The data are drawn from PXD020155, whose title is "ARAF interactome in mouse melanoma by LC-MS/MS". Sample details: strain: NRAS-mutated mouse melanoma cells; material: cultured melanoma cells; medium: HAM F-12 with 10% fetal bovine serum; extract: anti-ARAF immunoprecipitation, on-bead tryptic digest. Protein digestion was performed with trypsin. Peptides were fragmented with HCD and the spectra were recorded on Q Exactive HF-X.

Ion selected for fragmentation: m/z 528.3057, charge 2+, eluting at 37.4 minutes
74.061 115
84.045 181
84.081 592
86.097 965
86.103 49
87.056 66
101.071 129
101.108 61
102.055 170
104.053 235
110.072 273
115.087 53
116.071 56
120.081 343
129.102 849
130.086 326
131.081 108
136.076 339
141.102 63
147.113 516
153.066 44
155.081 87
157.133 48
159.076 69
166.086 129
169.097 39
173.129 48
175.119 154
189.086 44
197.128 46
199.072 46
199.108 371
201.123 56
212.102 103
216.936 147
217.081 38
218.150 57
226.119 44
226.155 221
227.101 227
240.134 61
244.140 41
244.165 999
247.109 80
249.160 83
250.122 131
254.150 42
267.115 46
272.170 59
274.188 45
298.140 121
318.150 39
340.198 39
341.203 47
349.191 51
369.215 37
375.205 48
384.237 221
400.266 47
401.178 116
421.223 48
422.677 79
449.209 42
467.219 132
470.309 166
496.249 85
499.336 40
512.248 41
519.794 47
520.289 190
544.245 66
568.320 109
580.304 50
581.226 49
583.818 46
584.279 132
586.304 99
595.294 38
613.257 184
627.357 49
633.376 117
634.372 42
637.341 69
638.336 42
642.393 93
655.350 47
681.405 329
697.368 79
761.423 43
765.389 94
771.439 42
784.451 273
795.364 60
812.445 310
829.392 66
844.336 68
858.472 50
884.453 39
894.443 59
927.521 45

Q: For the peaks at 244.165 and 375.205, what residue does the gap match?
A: A residue mass of 131.040, that of methionine (M), matches the observed gap of 131.040.

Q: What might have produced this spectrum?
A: SRLLPNMPK (99%)

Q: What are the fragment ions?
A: 147.11 y1+, 244.17 y2+, 375.21 y3+, 586.30 y5+, 244.14 b2+, 470.31 b4+, 681.41 b6+, 341.20 b6++, 812.45 b7+, 129.10 y1-H2O+, 130.09 y1-NH3+, 226.16 y2-H2O+, 340.20 b3-NH3+, 784.45 a7+, 519.79 p-NH3++, 84.08 immonium K-NH3, 86.10 immonium L/I, 87.06 immonium N, 101.11 immonium K, 104.05 immonium M

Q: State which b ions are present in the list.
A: b2, b4, b6 and b7.

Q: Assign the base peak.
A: The signal at m/z 244.165 is annotated y2+: the last 2 residues (PK), charge 1+.

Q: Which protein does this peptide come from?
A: Calcineurin-binding protein cabin-1 (Cabin1, G3X8Q1), residues 2093 to 2101 (not unique: other genes encoding it, 1).

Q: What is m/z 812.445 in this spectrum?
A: At m/z 812.445: b7+, corresponding to the first 7 residues (SRLLPNM), charge 1+.